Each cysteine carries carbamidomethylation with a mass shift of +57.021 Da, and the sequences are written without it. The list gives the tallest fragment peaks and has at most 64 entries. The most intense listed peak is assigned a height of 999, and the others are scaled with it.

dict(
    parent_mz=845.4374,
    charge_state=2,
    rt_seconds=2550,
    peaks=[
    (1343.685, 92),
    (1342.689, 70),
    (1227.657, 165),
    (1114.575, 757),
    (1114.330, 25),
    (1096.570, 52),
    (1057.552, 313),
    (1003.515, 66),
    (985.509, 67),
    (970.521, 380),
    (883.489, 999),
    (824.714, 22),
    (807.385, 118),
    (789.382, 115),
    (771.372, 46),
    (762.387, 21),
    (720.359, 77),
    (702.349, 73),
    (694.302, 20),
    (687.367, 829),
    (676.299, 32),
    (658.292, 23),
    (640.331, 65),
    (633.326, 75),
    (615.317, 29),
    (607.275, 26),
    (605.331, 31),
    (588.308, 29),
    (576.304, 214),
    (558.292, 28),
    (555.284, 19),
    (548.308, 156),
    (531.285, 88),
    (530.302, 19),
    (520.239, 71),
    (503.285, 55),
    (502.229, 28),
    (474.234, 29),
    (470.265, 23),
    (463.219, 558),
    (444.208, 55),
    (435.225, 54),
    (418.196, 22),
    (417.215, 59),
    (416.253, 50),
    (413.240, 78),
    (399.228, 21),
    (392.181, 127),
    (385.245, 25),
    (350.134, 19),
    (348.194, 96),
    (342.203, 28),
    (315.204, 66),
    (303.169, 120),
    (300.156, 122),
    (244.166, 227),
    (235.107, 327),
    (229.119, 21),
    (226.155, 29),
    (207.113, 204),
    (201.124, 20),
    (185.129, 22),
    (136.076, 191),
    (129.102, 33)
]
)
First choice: YALDLGSSPVPSSTAPK
Confidence in the match: 99%
Precursor error: -1.1 ppm
Intensity explained: 88%
Backbone bonds with an ion: 12 of 16
Organism: Homo sapiens
Measured neutral mass: 1688.860 Da
Residues the ladder does not order: Y1-A2, P9-V10, P11-S12, P16-K17
Peaks accounted for: y9 = 883.489, y7 = 687.367, y12 = 1114.575, b4 = 463.219, y10 = 970.521, b2 = 235.107, y11 = 1057.552, y2 = 244.166, b5 = 576.304, a2 = 207.113, Imm-Y = 136.076, y13 = 1227.657, a5 = 548.308, int ALD = 300.156, b8 = 807.385, b8-H2O = 789.382, b3 = 348.194, y14 M+1 = 1343.685, int ALDL = 413.240, b7 = 720.359, b6 = 633.326, b7-H2O = 702.349, y14 = 1342.689, b10-H2O = 985.509, y3 = 315.204, b10 = 1003.515, y5 = 503.285, int PSSTA = 444.208, a4 = 435.225, y12-H2O = 1096.570, y4 = 416.253, y1-H2O = 129.102, y13-H2O 2+ = 605.331, b6-H2O = 615.317, y2-H2O = 226.155, b5-H2O = 558.292, int LDL = 342.203, int AL = 185.129, y4-NH3 = 399.228, int LD = 229.119, int LD-CO = 201.124

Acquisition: In terms of species, the sample is from Homo sapiens. The technique used to fragment the peptides was HCD.